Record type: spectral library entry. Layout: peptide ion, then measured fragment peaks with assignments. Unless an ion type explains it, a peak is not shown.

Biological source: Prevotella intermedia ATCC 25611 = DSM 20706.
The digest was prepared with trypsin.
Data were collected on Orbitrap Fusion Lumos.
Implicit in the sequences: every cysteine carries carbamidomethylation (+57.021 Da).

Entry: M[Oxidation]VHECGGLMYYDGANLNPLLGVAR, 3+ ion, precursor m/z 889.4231
110.071 4 imm(H)
136.075 70 imm(Y)
175.119 10 y1
183.149 6 internal PL-CO
211.144 5 internal PL
228.134 8 internal NL
243.109 5 internal GAN
244.093 5 internal DGA
246.156 9 y2
279.097 5 internal YD
299.138 9 internal YY-CO
325.187 4 internal LNP
327.134 5 internal YY
336.120 8 internal YDG
363.237 5 y7^2
402.246 24 y4
442.160 4 internal YYD
513.212 6 b4
515.330 18 y5
597.739 4 b10^2
628.414 6 y6
725.467 100 y7
787.287 13 b7
822.486 8 y8-NH3
836.373 8 b8-CH4SO
839.509 64 y8
872.379 9 a8
900.370 49 b8
952.592 25 y9
967.411 6 b9-CH4SO
1031.410 51 b9
1049.615 4 y10-NH3
1066.636 32 y10
1130.473 6 b10-CH4SO
1137.673 8 y11
1166.478 6 a10
1194.474 24 b10
1194.695 16 y12
1292.696 6 y13-NH3
1309.722 23 y13
1357.533 8 b11
1455.755 6 y14-NH3
1472.570 5 b12
1472.775 9 y14
1600.625 4 b14
Confidence: strong, 90%
Runners-up: MVH[Oxidation]ECGGLMYYDGANLNPLLGVAR (very weak, 5%)

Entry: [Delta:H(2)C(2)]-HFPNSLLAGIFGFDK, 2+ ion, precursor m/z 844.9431
120.080 9 imm(F)
129.102 7 y1-H2O
130.086 4 y1-NH3
136.087 31 a1
147.113 4 y1
164.082 79 b1
205.098 4 internal FG
212.103 5 internal PN
262.139 11 y2
283.155 54 a2
299.135 6 internal PNS
311.150 100 b2
409.208 8 y3
412.218 6 internal PNSL
466.230 16 y4
467.190 4 internal FGFD
525.301 8 internal PNSLL
596.342 6 internal PNSLLA
613.299 23 y5
704.353 4 b6-H2O
726.385 5 y6
783.404 19 y7
835.447 8 b7
854.440 23 y8
906.483 5 b8
963.503 14 b9
967.524 16 y9
1076.584 7 b10
1167.635 5 y11
1168.639 5 y11 iso1
1280.672 3 b12
1281.685 4 y12
1282.678 4 y12 iso1
1361.719 6 y13-NH3
1378.732 85 y13
1525.797 4 y14
Confidence: strong, 85%